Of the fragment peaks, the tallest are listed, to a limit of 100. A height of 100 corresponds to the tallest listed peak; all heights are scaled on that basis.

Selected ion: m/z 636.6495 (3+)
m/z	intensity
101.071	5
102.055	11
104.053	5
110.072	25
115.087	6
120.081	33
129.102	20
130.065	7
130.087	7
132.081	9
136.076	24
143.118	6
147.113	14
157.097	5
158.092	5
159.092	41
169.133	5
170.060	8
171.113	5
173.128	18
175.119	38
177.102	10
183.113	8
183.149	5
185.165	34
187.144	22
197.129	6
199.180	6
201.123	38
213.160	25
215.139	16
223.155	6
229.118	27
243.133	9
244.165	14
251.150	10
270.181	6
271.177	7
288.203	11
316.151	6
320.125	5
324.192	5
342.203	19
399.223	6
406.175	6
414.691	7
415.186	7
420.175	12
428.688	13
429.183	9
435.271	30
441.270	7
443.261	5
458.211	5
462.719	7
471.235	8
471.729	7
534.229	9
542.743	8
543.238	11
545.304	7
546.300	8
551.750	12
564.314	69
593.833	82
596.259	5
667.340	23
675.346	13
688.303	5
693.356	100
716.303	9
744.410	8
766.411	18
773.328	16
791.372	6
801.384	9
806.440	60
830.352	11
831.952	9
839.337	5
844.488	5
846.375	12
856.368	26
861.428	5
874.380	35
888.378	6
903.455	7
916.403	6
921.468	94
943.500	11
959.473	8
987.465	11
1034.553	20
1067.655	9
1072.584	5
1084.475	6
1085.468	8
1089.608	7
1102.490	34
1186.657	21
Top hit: WDRNGSGTLDLEEFLR [very high]
Modified residues: none
Precursor error: +4.9 ppm
Intensity explained: 57%
Bond coverage: 11 of 15
Taxon: Homo sapiens
Order not fixed by the main ion series: D2-R3, N4-G7
Assigned peaks: imm(E) at 102.055; imm(F) at 120.081; y1-NH3+ at 158.092; imm(W) at 159.092; y1+ at 175.119; TL-CO internal at 187.144; TL-H2O internal at 197.129; LD-CO internal at 201.123; TL internal at 215.139; LD internal at 229.118; LE internal at 243.133; y2-NH3+ at 271.177; y2+ at 288.203; LDL internal at 342.203; b8-H2O++ at 428.688; b8-NH3++ at 429.183; y3+ at 435.271; b3+ at 458.211; b10-H2O++ at 542.743; b10-NH3++ at 543.238; y4-H2O+ at 546.300; b10++ at 551.750; y4+ at 564.314; y5-H2O+ at 675.346; y5+ at 693.356; b7+ at 773.328; y6+ at 806.440; b8-H2O+ at 856.368; y15++ at 861.428; b8+ at 874.380; y7-H2O+ at 903.455; y7+ at 921.468; a9+ at 959.473; b9+ at 987.465; y8+ at 1034.553; b10-H2O+ at 1084.475; b10-NH3+ at 1085.468; b10+ at 1102.490

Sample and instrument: Derived from Homo sapiens. Sample conditions: material: cell line; strain: SNU119. Protein cleavage by trypsin. Fragmentation: HCD.